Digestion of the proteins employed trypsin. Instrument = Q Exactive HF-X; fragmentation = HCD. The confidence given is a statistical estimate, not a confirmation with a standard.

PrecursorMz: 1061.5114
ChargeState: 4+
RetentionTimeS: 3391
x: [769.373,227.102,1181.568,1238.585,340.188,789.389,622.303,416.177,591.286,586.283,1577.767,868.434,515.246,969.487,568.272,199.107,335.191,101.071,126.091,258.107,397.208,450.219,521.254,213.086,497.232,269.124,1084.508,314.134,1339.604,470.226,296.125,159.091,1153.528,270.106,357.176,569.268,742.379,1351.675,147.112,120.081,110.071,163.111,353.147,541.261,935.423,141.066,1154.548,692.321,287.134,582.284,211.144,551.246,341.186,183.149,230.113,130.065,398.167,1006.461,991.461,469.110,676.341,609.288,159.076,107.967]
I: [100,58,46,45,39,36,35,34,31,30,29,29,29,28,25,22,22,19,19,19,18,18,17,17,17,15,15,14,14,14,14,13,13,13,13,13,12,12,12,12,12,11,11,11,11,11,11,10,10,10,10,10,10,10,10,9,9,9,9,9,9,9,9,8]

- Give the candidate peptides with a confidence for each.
  GTQEVAPLEMTK(ac)WFDTNYHYLVPELGPDTVFTADSTK (99%)

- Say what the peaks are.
  * 101.071 = immonium Q
* 110.071 = immonium H
* 120.081 = immonium F
* 126.091 = immonium K(ac)-NH3
* 141.066 = b2-H2O
* 147.112 = y1
* 159.076 = b2
* 183.149 = PL-CO internal
* 199.107 = PE-CO internal
* 211.144 = PL internal
* 213.086 = PD internal
* 227.102 = PE internal
* 230.113 = TQ internal
* 258.107 = QE internal
* 269.124 = b3-H2O
* 270.106 = b3-NH3
* 287.134 = b3
* 296.125 = PDT-H2O internal
* 314.134 = PDT internal
* 335.191 = y3
* 340.188 = PLE internal
* 357.176 = QEV internal
* 397.208 = EVAP internal
* 398.167 = b4-H2O
* 416.177 = b4
* 450.219 = y4
* 497.232 = b5-H2O
* 515.246 = b5
* 521.254 = y5
* 568.272 = b6-H2O
* 582.284 = y11-H2O++
* 586.283 = b6
* 591.286 = y11++
* 609.288 = PELGPD internal
* 622.303 = y6
* 676.341 = y13++
* 742.379 = PLEMTK(ac) internal
* 769.373 = y7
* 789.389 = y15++
* 868.434 = y8
* 969.487 = y9
* 1084.508 = y10
* 1181.568 = y11
* 1238.585 = y12
* 1351.675 = y13
* 1577.767 = y15

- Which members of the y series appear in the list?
  y1, y3, y4, y5, y6, y7, y8, y9, y10, y11, y12, y13 and y15.

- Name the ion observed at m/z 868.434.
  Ion: y8. m/z: 868.434. Corresponds to the last 8 residues (VFTADSTK), charge 1+.